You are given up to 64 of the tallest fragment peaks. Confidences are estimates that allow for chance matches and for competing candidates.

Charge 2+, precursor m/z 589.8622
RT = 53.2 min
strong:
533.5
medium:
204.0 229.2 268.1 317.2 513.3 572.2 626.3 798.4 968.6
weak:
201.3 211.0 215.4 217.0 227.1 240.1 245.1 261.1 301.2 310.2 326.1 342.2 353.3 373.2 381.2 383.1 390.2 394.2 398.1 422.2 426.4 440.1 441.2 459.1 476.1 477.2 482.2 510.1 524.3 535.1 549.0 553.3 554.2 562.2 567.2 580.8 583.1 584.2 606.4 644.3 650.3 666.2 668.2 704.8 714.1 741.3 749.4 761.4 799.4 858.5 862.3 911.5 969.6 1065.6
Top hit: IPGLGDIPVLGK
Posterior probability: 99%
Could also be: none found
Mods: none
Elemental formula: C55H95N13O15
Intensity explained: 50%
Backbone bonds with an ion: 9 of 11
Organism: Bacillus subtilis
Measured neutral mass: 1177.710 Da
Peak labels: {"533.5": "y11++", "513.3": "y5", "968.6": "y10", "798.4": "y8", "268.1": "b3", "317.2": "y3", "626.3": "y6", "204.0": "y2", "1065.6": "y11", "211.0": "b2", "553.3": "b6", "969.6": "y10 iso1", "911.5": "y9", "741.3": "y7", "240.1": "a3", "799.4": "y8 iso1", "381.2": "b4"}

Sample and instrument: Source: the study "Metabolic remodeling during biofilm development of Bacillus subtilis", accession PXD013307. Organism of origin: Bacillus subtilis subsp. subtilis NCIB 3610 = ATCC 6051 = DSM 10. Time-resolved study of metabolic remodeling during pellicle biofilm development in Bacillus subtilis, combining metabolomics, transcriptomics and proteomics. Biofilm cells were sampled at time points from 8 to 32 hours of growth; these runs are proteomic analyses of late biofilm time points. Sample details: strain: NCIB 3610; material: pellicle biofilm cells; time: 32 h. Enzymatic digestion was performed using trypsin. For these spectra the fragmentation method was HCD. Fragment tolerance: 0.5 m/z.